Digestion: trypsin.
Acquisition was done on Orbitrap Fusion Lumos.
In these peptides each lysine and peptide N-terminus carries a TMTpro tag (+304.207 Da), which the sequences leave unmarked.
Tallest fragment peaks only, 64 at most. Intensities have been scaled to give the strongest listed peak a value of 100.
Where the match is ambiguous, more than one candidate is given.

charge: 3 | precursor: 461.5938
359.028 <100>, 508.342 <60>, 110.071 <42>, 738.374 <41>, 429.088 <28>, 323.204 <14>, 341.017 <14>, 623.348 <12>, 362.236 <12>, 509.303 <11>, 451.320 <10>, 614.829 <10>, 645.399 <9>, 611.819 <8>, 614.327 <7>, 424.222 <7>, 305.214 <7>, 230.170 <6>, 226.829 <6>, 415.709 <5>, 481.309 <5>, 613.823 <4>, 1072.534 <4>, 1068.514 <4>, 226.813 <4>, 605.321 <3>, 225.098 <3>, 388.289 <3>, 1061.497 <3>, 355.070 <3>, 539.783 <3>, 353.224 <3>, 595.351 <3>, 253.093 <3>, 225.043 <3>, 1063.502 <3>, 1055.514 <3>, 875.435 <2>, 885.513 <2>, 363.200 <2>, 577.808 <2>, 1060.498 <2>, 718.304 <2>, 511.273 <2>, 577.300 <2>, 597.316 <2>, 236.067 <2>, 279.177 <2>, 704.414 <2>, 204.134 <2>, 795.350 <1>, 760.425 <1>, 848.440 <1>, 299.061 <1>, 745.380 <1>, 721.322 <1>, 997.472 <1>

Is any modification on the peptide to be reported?
No, there is none to report.

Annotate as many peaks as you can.
  110.071 H immonium
  225.098 internal DH-CO
  253.093 internal DH
  305.214 cleaved tag
  323.204 y3++
  362.236 b1
  451.320 y1
  481.309 a2
  508.342 y2
  509.303 b2
  511.273 y6++
  595.351 a3
  623.348 b3
  645.399 y3
  738.374 b4
  760.425 y4
  875.435 b5

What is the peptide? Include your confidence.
{"GFNDHGK": 0.99}